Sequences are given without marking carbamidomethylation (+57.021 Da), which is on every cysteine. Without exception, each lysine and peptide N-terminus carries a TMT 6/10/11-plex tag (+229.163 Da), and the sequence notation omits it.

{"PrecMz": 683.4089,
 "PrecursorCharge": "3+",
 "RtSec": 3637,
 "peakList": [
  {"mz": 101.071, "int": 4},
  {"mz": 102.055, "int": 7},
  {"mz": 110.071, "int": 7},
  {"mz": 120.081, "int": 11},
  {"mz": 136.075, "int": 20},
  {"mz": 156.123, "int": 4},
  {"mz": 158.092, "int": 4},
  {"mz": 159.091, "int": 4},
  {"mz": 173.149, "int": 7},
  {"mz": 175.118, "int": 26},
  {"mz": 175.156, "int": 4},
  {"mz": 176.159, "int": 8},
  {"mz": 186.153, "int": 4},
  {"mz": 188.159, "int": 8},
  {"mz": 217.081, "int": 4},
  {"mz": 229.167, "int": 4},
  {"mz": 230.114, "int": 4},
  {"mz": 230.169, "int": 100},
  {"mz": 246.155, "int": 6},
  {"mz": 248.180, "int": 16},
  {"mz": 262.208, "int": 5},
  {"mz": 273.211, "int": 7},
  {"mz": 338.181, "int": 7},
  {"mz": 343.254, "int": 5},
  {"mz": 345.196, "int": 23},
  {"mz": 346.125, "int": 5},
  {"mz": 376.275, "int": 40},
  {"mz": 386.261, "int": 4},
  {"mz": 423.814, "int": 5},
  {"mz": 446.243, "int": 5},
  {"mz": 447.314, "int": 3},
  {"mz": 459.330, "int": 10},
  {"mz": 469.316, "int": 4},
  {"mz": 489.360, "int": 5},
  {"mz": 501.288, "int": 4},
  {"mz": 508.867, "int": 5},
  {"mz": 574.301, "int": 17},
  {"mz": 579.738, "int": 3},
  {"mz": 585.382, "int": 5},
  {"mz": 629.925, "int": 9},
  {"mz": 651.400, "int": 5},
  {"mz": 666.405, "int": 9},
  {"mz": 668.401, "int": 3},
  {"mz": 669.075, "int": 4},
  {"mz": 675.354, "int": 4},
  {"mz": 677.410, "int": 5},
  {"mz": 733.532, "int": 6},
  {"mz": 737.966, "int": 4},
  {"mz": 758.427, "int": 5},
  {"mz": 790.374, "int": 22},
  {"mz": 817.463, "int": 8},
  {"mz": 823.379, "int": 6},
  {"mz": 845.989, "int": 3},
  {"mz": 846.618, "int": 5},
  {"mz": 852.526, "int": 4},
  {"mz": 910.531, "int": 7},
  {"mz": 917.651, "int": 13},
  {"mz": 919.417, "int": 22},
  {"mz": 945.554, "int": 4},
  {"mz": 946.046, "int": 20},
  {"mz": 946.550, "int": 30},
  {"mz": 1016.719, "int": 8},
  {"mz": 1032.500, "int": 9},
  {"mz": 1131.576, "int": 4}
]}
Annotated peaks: 376.28 (y1 +K), 733.53 (y2 +K), 846.62 (y3 +L), 423.81 (y3^2+), 917.65 (y4 +A), 459.33 (y4^2+), 1016.72 (y5 +V), 508.87 (y5^2+), 629.93 (y7^2+ +EI), 737.97 (y9^2+ +TD), 852.53 (y11^2+ +TQ), 345.20 (b1 +D), 446.24 (b2 +T), 574.30 (b3 +Q), 675.35 (b4 +T), 790.37 (b5 +D), 919.42 (b6 +E), 1032.50 (b7 +I), 1131.58 (b8 +V), 677.41 (prec-H2O^3+), 346.13 (TDE internal), 101.07 (Q immonium), 102.06 (E immonium), 230.17 (intact tag)
Ranked matches:
- DTQTDEIVALKK	99%
Theoretical neutral mass: 2047.2134 Da | Matched intensity: 53% | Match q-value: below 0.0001 | Protein: Cyclin-dependent kinase 10 (Cdk10, Q3UMM4) | Position in protein: 58-69 | Species: Mus musculus | Precursor neutral mass: 2047.205 Da | Order not fixed by the main ion series: none

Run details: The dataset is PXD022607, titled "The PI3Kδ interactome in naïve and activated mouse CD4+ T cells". The sample is from Mus musculus. The sample: material: CD4+ T cell blasts; extract: streptavidin affinity purification; mixed: p110δ-AviTag vs control pull-down, unstimulated vs TCR-stimulated. The digesting enzyme was trypsin. The mass spectrometer used was Q Exactive Plus, with HCD as the fragmentation method.